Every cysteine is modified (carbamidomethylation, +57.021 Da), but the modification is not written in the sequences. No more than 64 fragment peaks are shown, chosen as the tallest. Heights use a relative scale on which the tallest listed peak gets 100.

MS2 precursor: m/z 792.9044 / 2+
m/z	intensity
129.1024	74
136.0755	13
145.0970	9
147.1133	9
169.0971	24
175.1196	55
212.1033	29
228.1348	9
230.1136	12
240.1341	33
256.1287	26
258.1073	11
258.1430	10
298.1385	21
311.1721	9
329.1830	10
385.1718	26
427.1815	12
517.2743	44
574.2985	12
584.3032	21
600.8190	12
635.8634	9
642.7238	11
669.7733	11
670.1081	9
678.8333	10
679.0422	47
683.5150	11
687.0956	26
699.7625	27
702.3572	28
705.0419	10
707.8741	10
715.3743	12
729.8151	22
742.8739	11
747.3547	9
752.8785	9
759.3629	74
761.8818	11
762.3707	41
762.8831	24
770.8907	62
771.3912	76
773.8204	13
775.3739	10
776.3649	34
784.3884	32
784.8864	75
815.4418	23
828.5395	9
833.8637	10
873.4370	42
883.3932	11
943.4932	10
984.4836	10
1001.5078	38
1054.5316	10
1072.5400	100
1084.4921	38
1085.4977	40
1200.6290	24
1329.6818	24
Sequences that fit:
1. [+26.0157]-TQEKAQLQDLNDR (fairly confident)
Calculated monoisotopic mass: 1583.7903 Da | Precursor error: +2.5 ppm | Bond coverage: 7 of 12 | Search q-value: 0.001
Peak identities:
* 175.1196 = y1
* 228.1348 = a2
* 256.1287 = b2
* 311.1721 = EKA-H2O internal
* 329.1830 = EKA internal
* 385.1718 = b3
* 517.2743 = y4
* 584.3032 = b5
* 600.8190 = y10++
* 784.3884 = parent-NH3++
* 873.4370 = y7
* 984.4836 = y8-NH3
* 1001.5078 = y8
* 1054.5316 = y9-H2O
* 1072.5400 = y9
* 1200.6290 = y10
* 1329.6818 = y11

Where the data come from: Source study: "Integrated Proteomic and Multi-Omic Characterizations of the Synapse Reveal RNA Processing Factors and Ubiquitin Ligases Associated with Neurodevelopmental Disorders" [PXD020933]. The study's record names Homo sapiens and Mus musculus. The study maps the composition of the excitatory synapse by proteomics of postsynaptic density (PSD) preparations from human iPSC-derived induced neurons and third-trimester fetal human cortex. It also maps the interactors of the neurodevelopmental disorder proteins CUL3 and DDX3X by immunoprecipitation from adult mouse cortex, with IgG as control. Experimental condition: strain: hiPSC-derived induced neurons; material: induced neurons; time: 3 weeks; extract: postsynaptic density fraction. The enzyme used for digestion was trypsin. The fragmentation method was HCD, and the measurements were made on Q Exactive.